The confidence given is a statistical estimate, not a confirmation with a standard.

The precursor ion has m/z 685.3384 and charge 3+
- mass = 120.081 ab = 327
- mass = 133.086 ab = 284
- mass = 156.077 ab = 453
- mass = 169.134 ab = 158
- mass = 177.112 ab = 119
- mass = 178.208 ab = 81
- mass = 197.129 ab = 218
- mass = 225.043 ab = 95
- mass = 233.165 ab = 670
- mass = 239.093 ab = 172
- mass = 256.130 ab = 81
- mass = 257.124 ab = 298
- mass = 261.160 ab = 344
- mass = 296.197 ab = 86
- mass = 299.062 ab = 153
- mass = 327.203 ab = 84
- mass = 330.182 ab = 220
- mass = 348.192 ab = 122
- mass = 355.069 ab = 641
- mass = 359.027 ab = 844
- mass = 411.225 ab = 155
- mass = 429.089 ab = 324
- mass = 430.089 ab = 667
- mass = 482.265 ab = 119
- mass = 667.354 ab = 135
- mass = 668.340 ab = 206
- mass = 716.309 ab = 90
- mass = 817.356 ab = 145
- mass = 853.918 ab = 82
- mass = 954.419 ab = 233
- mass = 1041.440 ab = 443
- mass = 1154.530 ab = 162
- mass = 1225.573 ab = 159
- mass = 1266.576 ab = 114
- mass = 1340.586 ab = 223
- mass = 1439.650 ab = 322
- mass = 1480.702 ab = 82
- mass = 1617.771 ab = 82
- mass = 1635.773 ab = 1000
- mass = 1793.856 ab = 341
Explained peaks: y1 = 156.08, y2 = 257.12, y6 = 716.31, y7 = 817.36, y8 = 954.42, y9 = 1041.44, y10 = 1154.53, y11 = 1225.57, y12 = 1340.59, y13 = 1439.65, y15 = 1635.77, y16++ = 853.92, y17 = 1793.86, b2 = 261.16, b3 = 348.19, y15-H2O = 1617.77, b3-H2O = 330.18, a2 = 233.17, PV-CO internal = 169.13, PV internal = 197.13, SAP internal = 256.13, PVV internal = 296.20, PVVD internal = 411.23, PVVDA internal = 482.27, imm(F) = 120.08
Candidate peptides:
#1 IFSAPVVDAISHTAC[Carbamidomethyl]DITH: very high
Chemical formula: C90H140N24O29S; Share of listed intensity explained: 62%; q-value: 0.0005; Protein: Protein yellow (LOC113498622, A0A7E5W1J7); Protein positions: 389-407; Species: Trichoplusia ni; Peptide ends: one end was not made by the enzyme

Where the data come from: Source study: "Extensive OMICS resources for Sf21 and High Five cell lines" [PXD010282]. Organisms in this study: Spodoptera frugiperda and Trichoplusia ni. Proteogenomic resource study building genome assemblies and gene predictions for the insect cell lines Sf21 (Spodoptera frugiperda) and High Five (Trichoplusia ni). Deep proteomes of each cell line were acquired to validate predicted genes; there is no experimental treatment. Sample conditions: strain: High Five; material: cells; extract: tryptic peptides, high pH reversed-phase prefractionated; method: MaxQuant Andromeda peak list, HCD FTMS. Digestion was done with trypsin. Fragment peaks have been charge-reduced to 1+ wherever their charge could be determined.